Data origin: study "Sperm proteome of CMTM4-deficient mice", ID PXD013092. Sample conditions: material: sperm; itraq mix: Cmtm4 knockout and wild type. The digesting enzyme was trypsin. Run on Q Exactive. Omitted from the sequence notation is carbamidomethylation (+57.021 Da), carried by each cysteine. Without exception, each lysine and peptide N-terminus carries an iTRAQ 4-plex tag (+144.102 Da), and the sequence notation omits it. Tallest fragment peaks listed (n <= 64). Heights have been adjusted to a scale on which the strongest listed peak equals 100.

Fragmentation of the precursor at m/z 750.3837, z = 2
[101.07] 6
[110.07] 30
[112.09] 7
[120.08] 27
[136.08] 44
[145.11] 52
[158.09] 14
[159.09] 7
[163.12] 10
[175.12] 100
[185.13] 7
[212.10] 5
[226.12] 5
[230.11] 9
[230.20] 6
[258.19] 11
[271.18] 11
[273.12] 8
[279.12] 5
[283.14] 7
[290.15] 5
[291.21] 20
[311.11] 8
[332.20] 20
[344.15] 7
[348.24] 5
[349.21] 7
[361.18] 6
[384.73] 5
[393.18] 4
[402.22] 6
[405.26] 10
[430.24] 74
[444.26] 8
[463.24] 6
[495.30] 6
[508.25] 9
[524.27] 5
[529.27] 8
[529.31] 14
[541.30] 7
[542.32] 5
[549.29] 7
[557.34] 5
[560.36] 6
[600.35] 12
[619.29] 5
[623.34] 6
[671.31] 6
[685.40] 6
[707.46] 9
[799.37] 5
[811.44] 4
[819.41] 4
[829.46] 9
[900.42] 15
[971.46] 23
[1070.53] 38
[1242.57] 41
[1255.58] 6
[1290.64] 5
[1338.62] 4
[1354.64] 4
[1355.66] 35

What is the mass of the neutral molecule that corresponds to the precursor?
Applying (m/z − 1.00728) × 2 yields 1498.753 Da.

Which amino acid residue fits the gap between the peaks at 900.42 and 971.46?
Spacing 71.04 -> alanine (A), residue mass 71.04.

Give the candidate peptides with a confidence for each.
- IGDVATQYFADR: firm, 99%

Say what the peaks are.
101.07,imm. Q
112.09,imm. R-NH3
120.08,imm. F
136.08,imm. Y
145.11,whole tag
158.09,y1-NH3
175.12,y1
212.10,internal TQ-H2O
230.11,internal TQ
230.20,a1
258.19,b1
273.12,y2-NH3
290.15,y2
344.15,y3-NH3
361.18,y3
393.18,internal TQY
430.24,b3
508.25,y4
529.31,b4
600.35,b5
671.31,y5
799.37,y6
811.44,b7-H2O
829.46,b7
900.42,y7
971.46,y8
1070.53,y9
1242.57,y11

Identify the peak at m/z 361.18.
The peak at m/z 361.18 is assigned to y3, which represents the last 3 residues (ADR), charge 1+.

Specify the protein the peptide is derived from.
T-complex protein 1 subunit eta (Cct7, P80313), residues 295 to 306.

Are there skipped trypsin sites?
The peptide contains none.

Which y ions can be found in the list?
y1, y2, y3, y4, y5, y6, y7, y8, y9 and y11.